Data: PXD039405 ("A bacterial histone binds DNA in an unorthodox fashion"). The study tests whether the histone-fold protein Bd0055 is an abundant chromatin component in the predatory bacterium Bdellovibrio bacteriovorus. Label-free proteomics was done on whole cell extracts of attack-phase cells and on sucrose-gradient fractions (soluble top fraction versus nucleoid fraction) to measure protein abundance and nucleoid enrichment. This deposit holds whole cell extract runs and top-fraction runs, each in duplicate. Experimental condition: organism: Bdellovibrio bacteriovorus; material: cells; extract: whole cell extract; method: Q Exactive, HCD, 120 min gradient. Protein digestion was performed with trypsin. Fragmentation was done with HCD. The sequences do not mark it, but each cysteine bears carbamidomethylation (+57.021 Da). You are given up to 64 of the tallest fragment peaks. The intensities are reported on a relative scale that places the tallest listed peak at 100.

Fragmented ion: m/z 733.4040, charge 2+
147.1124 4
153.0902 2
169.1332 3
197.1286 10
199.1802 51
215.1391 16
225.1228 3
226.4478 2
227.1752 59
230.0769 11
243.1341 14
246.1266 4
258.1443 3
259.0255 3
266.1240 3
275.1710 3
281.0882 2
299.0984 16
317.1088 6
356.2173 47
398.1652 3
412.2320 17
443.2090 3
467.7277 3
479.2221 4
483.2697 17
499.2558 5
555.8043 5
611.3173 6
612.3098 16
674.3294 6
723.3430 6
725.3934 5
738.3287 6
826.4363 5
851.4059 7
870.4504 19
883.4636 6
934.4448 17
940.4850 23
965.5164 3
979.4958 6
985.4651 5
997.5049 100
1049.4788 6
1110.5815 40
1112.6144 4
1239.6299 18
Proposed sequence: LLEIGGGTLEAHQK (prob. 0.70); alternatively LLEIGGGTIEAHQK (prob. 0.25)
Neutral mass: 1464.793 Da
Matched peaks (top candidate):
y1 147.1124
y2 275.1710
y3 412.2320
y4 483.2697
y5 612.3098
y6 725.3934
y7 826.4363
y8 883.4636
y9 940.4850
y10 997.5049
y10^2+ 499.2558
y11 1110.5815
y12 1239.6299
b2 227.1752
b3 356.2173
y2-NH3 258.1443
y10-H2O 979.4958
y12-H2O^2+ 611.3173
a2 199.1802
int(TL-H2O) 197.1286
int(TL) 215.1391
int(LE-H2O) 225.1228
int(LE) 243.1341
int(HQ) 266.1240
Probably mixed in: DNSVDPVGACVGM(ox)K (2+, m/z 732.83): b2 230.0769, b3 317.1088, y7 738.3287, y9 934.4448, y10 1049.4788